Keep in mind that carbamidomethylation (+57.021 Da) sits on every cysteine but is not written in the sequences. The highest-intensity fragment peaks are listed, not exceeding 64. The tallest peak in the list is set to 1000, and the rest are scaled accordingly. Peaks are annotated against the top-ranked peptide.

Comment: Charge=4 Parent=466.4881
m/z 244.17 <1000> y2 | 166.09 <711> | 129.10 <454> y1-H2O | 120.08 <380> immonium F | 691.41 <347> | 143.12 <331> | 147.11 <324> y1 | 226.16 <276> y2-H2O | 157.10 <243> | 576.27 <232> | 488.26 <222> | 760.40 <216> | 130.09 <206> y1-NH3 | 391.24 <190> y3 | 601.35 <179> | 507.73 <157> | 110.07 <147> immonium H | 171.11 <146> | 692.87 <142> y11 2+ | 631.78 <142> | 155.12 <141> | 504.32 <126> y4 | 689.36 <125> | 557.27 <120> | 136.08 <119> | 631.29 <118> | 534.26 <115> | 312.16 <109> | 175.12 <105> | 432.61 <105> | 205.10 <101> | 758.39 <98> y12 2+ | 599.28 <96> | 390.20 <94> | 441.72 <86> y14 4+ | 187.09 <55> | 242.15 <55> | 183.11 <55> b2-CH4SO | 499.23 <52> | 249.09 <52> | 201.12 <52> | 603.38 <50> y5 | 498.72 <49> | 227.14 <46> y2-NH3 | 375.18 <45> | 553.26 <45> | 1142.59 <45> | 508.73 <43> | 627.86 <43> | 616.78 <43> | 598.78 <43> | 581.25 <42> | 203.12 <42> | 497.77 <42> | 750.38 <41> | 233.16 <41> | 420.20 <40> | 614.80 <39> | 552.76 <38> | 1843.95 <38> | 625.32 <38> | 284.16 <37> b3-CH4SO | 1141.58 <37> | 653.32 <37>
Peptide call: VM(ox)TMMIRDHEVLFPK
Reliability: 0.80
Could also be: VMTM(ox)MIRDHEVLFPK, probability 0.10
Species: Homo sapiens

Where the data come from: The origin of the sample is Homo sapiens. The protease here was trypsin. Fragmentation used: HCD.